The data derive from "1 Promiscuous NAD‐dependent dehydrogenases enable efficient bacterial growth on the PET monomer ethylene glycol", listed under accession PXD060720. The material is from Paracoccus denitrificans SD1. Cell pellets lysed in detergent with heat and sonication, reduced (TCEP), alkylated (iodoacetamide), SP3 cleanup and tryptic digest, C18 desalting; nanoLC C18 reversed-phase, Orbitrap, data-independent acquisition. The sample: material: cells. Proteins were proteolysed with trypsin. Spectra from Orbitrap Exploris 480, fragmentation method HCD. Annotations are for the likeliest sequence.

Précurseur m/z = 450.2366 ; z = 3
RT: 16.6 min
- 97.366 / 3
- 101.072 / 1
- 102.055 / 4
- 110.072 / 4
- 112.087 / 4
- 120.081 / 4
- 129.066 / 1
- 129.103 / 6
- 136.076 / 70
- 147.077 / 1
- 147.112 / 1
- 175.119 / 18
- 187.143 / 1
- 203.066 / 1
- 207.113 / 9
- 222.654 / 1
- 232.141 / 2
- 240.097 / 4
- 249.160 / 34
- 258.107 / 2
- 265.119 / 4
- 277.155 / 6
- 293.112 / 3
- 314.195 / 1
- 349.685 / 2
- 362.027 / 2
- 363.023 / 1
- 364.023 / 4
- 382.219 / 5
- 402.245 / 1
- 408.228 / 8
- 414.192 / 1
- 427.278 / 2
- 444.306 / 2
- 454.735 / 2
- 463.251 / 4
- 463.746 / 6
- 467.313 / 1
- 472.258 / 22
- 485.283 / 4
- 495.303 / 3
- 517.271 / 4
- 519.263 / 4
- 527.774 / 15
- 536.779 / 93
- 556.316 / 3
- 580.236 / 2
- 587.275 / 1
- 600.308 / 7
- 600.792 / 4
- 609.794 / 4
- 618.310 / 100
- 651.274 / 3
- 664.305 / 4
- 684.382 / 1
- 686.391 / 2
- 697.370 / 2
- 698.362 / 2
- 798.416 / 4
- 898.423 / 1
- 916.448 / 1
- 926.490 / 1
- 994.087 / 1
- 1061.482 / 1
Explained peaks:
| m/z | ion |
|---|---|
| 618.310 | y9++ |
| 536.779 | y8++ |
| 136.076 | imm. Y |
| 249.160 | a2 |
| 472.258 | y7++ |
| 175.119 | y1 |
| 527.774 | y8-H2O++ |
| 408.228 | y6++ |
| 463.746 | y7-NH3++ |
| 277.155 | b2 |
| 102.055 | imm. E |
| 798.416 | y6-NH3 |
| 112.087 | imm. R-NH3 |
| 609.794 | y9-NH3++ |
| 240.097 | internal EQ-H2O |
| 265.119 | internal YE-CO |
| 463.251 | y7-H2O++ |
| 556.316 | y4-NH3 |
| 293.112 | internal YE |
| 427.278 | y3-NH3 |
| 444.306 | y3 |
| 258.107 | internal EQ |
| 926.490 | y7-NH3 |
| 314.195 | y2-NH3 |
| 101.072 | imm. Q |
| 222.654 | y3++ |
| 684.382 | y5-NH3 |
Leading candidate: LYEQNQELRR
Match confidence: about even, 50%
Runners-up: IYEQNQELRR - about even, 50%
Leucine and isoleucine cannot be told apart here.
Measured neutral mass: 1347.688 Da
Likely interfering peptide: RPAGISDAEM[Oxidation]ER (3+, m/z 449.88): b4 382.219, b5 495.303, y4 580.236, y5 651.274